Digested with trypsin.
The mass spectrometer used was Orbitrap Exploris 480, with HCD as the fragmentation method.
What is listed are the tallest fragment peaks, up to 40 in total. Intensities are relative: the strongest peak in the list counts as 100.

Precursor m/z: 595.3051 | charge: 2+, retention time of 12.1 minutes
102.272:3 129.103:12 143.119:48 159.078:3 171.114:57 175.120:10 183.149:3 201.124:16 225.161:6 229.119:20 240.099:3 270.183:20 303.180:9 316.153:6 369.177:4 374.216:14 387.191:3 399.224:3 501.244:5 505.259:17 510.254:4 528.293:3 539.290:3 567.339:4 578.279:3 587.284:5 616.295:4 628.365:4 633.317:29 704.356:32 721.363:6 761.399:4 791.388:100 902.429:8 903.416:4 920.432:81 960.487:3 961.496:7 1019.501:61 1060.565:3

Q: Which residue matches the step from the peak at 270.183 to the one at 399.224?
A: Delta = 129.041; match: glutamate (E) (residue mass 129.043).

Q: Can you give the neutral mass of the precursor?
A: A neutral mass of 1188.596 Da follows from (m/z − 1.00728) × 2.

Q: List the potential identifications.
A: AVVESAQMAGAR
Reliability: 99%
Alternatives: none close

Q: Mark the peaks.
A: y_1 = 175.12; y_3 = 303.18; y_4 = 374.22; y_5 = 505.26; y_6 = 633.32; y_7 = 704.36; y_8 = 791.39; y_9 = 920.43; y_10 = 1019.50; y_10 2+ = 510.25; b_2 = 171.11; b_3 = 270.18; b_4 = 399.22; y_6-NH3 = 616.30; y_8-H2O 2+ = 387.19; y_9-H2O = 902.43; y_10-H2O 2+ = 501.24; b_6-H2O = 539.29; a_2 = 143.12; internal-SA = 159.08; internal-VE-CO = 201.12; internal-VE = 229.12; internal-VES = 316.15

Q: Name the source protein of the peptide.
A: Cell shape-determining protein MreB (mreB, A0A4P6HJF6, Solidesulfovibrio carbinolicus), residues 121 to 132.

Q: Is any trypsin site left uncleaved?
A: Count: 0.